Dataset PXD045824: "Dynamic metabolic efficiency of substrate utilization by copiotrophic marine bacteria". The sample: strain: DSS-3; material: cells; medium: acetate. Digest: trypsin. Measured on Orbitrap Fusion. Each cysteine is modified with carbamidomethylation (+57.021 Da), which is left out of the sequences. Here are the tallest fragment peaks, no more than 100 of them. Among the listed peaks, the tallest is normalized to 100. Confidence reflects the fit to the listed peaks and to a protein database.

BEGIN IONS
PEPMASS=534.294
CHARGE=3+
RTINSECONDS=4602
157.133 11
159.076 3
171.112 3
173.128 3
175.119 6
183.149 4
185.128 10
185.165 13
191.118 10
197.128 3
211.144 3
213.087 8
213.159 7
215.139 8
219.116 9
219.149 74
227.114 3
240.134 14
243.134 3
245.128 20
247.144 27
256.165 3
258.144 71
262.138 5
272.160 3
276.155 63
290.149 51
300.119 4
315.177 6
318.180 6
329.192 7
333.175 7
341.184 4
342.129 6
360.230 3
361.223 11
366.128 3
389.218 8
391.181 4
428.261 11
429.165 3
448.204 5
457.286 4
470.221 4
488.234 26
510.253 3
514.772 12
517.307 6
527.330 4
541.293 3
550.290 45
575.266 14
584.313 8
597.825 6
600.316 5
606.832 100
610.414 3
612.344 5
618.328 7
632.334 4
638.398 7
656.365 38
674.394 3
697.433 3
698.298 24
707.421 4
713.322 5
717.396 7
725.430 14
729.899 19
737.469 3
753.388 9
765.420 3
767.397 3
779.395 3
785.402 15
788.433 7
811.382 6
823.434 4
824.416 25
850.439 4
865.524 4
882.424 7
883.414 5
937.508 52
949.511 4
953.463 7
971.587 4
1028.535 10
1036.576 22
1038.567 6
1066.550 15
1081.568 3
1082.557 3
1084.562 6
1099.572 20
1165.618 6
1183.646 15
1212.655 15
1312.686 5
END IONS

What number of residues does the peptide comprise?
Length: 15 residues.

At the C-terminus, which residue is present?
K = lysine.

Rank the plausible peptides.
AAFVLASRPISPDEK, 0.99

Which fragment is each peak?
mz,ion
276.155,y2
391.181,y3
488.234,y4
575.266,y5
785.402,y7
1028.535,y9
514.772,y9^2
1099.572,y10
550.290,y10^2
1212.655,y11
606.832,y11^2
656.365,y12^2
729.899,y13^2
765.420,y14^2
290.149,b3
389.218,b4
258.144,y2-H2O
470.221,y4-H2O
767.397,y7-H2O
1081.568,y10-H2O
597.825,y11-H2O^2
361.223,a4
157.133,int LA-CO
159.076,int AS
183.149,int PI-CO
185.128,int LA
185.165,int VL-CO
211.144,int PI
213.087,int PD
213.159,int VL
219.149,int FV-CO
247.144,int FV
272.160,int LAS
300.119,int SPD
315.177,int ASR
318.180,int AFV
342.129,int PDE
360.230,int FVL
428.261,int LASR
510.253,int PISPD
Another precursor seems to contribute: KMGISTVAIYSDADK (3+), giving y2 262.138, y3 333.175, y4 448.204, b6 618.328, y6 698.298, b7 717.396, b8 788.433, y7 811.382, y8 882.424